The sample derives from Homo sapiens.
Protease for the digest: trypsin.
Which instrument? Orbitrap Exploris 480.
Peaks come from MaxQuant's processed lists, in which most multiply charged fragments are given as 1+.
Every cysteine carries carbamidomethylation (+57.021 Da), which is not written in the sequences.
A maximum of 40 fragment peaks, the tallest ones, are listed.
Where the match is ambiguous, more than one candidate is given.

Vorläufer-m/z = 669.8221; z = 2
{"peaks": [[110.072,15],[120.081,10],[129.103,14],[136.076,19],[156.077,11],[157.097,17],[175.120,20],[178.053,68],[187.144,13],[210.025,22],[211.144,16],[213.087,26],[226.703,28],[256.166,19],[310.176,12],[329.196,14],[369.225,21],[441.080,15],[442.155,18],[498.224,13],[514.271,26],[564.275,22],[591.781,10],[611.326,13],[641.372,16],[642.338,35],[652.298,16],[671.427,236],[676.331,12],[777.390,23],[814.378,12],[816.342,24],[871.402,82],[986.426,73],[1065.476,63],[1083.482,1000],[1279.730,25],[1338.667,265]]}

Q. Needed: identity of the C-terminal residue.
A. Arginine (R).

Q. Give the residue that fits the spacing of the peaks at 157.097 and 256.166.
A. The match is valine (V): gap 99.069, residue mass 99.068.

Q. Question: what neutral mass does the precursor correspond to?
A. 1337.630 Da, from (m/z − 1.00728) × 2.

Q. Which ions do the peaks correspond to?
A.
ion	m/z
a2	129.103
b2	157.097
y1	175.120
int PD	213.087
b3	256.166
y3	329.196
int PDGGD	442.155
y6	514.271
b7-H2O	564.275
y13²⁺	591.781
y7	642.338
y9	814.378
y10	871.402
y11	986.426
y12-H2O	1065.476
y12	1083.482

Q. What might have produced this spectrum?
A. VGVPDGGDQGGAGPR
Probability correct: 0.99

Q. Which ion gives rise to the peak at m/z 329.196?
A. m/z 329.196 is y3: the last 3 residues (GPR), charge 1+.

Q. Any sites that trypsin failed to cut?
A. No.

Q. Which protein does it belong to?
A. OTU domain-containing protein 4 (OTUD4, Q01804), residues 5 to 19.